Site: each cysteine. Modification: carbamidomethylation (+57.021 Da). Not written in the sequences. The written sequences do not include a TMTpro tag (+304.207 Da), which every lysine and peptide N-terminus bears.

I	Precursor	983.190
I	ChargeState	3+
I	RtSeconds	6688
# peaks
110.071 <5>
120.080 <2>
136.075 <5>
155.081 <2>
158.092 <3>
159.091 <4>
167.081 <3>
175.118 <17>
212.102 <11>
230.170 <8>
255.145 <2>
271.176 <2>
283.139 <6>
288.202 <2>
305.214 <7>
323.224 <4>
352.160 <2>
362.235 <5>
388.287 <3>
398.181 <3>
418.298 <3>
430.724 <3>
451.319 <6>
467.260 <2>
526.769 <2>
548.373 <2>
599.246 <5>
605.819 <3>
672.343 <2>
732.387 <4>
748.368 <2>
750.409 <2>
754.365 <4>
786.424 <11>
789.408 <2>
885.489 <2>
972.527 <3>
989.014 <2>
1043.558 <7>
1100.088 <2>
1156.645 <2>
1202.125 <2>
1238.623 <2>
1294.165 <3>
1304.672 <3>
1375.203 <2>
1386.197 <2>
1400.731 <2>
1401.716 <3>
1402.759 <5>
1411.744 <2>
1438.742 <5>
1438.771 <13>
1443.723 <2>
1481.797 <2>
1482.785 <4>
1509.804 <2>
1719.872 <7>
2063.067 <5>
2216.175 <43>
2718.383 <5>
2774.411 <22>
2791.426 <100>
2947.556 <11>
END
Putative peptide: unidentified

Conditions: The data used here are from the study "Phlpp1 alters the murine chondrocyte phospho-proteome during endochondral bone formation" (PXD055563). Derived from Mus musculus. Sample details: material: chondrocytes; extract: total protein (unenriched); fraction: 10. Protein cleavage by trypsin. Instrument of acquisition: Orbitrap Fusion Lumos.